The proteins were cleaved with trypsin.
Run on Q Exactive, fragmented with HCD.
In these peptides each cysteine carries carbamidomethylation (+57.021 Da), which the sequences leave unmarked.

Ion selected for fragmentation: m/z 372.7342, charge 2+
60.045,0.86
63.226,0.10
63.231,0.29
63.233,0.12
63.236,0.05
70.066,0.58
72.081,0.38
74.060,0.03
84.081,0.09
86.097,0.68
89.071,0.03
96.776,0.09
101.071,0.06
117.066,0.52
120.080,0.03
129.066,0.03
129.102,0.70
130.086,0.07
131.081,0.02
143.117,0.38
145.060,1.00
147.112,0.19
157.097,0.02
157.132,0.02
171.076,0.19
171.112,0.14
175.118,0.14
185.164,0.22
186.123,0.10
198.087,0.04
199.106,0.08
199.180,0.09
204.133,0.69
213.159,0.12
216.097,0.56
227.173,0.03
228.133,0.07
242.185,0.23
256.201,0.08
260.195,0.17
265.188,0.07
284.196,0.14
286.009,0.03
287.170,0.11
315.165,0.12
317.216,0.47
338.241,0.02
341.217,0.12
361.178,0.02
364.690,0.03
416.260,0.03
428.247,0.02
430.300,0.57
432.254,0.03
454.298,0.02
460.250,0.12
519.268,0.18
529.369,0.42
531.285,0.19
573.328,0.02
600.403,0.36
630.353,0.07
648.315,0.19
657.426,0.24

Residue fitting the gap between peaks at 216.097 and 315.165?
The gap is 99.068, which matches valine (V), residue mass 99.068.

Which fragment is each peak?
y1 +K at 147.112; y2 +G at 204.133; y3 +I at 317.216; y4 +L at 430.300; y5 +V at 529.369; y5^2+ at 265.188; y6 +A at 600.403; y7 +G at 657.426; b2 +SG at 145.060; b3 +A at 216.097; b4 +V at 315.165; b5 +L at 428.247; y1-H2O at 129.102; y1-NH3 at 130.086; y2-H2O at 186.123; b3-H2O at 198.087; a1 at 60.045; a2 at 117.066; a4 at 287.170; internal GA-CO at 101.071; internal GA at 129.066; internal AV-CO at 143.117; internal AV at 171.112; internal VL-CO at 185.164; internal LI-CO at 199.180; internal VL at 213.159; internal LI at 227.173; internal GAV at 228.133; internal AVL at 284.196; internal GAVL at 341.217; imm(V) at 72.081; imm(K-NH3) at 84.081; imm(L/I) at 86.097

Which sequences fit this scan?
* SGAVLIGK (99%)

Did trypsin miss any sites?
No.

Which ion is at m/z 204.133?
Ion: y2. m/z: 204.133. Corresponds to the last 2 residues (GK), charge 1+.

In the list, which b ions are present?
b2, b3, b4 and b5.